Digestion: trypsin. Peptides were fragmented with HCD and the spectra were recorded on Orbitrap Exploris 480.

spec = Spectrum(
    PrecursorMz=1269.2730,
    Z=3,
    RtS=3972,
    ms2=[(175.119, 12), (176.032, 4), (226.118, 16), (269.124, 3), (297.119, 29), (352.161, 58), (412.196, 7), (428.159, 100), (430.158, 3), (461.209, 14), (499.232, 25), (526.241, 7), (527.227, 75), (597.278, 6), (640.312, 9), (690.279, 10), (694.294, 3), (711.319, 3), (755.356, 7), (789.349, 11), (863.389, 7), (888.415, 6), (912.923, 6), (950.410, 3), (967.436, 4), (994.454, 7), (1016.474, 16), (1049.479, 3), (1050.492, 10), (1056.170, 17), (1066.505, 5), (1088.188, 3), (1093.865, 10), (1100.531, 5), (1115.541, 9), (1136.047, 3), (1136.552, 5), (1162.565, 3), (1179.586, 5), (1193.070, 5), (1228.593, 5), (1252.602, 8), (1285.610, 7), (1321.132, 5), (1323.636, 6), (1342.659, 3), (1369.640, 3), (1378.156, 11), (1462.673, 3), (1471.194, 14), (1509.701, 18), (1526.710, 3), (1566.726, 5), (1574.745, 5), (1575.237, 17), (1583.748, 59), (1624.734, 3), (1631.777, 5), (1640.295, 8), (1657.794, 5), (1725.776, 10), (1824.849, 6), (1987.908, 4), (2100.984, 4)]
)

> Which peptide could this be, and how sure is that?
[Gln->pyro-Glu]-QNAMVLPQWNANANAVLYVTDGEAHVQVVNDNGDR
Conf.: 99%
Alternatives: -

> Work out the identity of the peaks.
- 175.119: y1
- 226.118: internal PQ
- 269.124: a3
- 297.119: b3
- 412.196: internal PQW
- 428.159: b4
- 461.209: y4
- 499.232: a5
- 526.241: internal PQWN
- 527.227: b5
- 597.278: internal PQWNA
- 640.312: b6
- 690.279: y6
- 711.319: internal PQWNAN
- 755.356: y14 2+
- 789.349: y7
- 863.389: y16 2+
- 888.415: y8
- 912.923: y17 2+
- 994.454: y18 2+
- 1016.474: y9
- 1100.531: y20 2+
- 1115.541: y10
- 1136.047: y21 2+
- 1136.552: y21 2+ iso1
- 1193.070: y22 2+
- 1228.593: y23 2+
- 1252.602: y11
- 1285.610: y24 2+
- 1321.132: y25 2+
- 1323.636: y12
- 1369.640: y26-NH3 2+
- 1378.156: y26 2+
- 1462.673: y27-NH3 2+
- 1471.194: y27 2+
- 1509.701: y14
- 1526.710: y28-NH3 2+
- 1574.745: y29-H2O 2+
- 1575.237: y29-NH3 2+
- 1583.748: y29 2+
- 1624.734: y15
- 1631.777: y30-NH3 2+
- 1640.295: y30 2+
- 1725.776: y16
- 1824.849: y17
- 1987.908: y18
- 2100.984: y19